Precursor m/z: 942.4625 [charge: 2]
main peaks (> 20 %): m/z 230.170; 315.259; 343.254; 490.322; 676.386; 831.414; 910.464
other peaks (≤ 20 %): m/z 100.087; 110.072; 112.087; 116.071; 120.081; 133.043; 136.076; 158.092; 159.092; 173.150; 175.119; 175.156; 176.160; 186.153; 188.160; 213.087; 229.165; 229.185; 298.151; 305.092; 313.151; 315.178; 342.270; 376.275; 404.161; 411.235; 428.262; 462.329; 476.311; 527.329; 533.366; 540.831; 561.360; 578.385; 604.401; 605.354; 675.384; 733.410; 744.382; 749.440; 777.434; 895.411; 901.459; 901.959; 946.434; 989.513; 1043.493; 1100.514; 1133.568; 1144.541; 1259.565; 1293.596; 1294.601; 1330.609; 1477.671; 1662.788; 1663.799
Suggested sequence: [TMT6plex]-IFAN[Deamidated]TPDSGC[Carbamidomethyl]VLGM[Oxidation]R
Probability: 99%
Other contenders: none in contention
Modified residues: a TMT 6/10/11-plex tag on the N-terminus, deamidation on N4, carbamidomethylation on C10 and oxidation on M14; Molecular formula: C77[13C]4H131N20[15N]O26S2; Monoisotopic mass: 1882.9120 Da; Share of listed intensity explained: 84%; Cleavages seen: 9 of 14; Order not fixed by the main ion series: P6-D7, S8-G9, V11-M14
Assigned peaks:
230.170 → intact tag
676.386 → b4
343.254 → b1
831.414 → y8-CH4SO
315.259 → a1
910.464 → precursor-CH4SO++
490.322 → b2
1144.541 → y11-CH4SO
777.434 → b5
175.119 → y1
1043.493 → y10-CH4SO
561.360 → b3
989.513 → b7
120.081 → F immonium
1477.671 → y14-CH4SO
462.329 → a2
158.092 → y1-NH3
1330.609 → y13-CH4SO
315.178 → y3-CH4SO
213.087 → PD internal
428.262 → y4-CH4SO
1259.565 → y12-CH4SO
533.366 → a3
749.440 → a5
744.382 → y7-CH4SO
133.043 → C(cam) immonium
112.087 → R-NH3 immonium
1294.601 → b10 13C
946.434 → y9-CH4SO
527.329 → y5-CH4SO
1293.596 → b10
404.161 → SGC[Carbamidomethyl]V internal
305.092 → SGC[Carbamidomethyl] internal
1133.568 → b9
895.411 → y8

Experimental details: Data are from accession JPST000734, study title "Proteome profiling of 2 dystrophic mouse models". The biological material was derived from Mus musculus. Recorded for this sample: strain: C57BL/6 background; material: tibialis anterior muscle; health: mixed: healthy and Duchenne muscular dystrophy models; time: 16 weeks of age; multiplexed genotypes: wild type, mdx, mdx52 (3 mice each); fraction: IEF fraction 22. Proteolytic enzyme: trypsin. The measurements used Q Exactive as the mass spectrometer and HCD for fragmentation.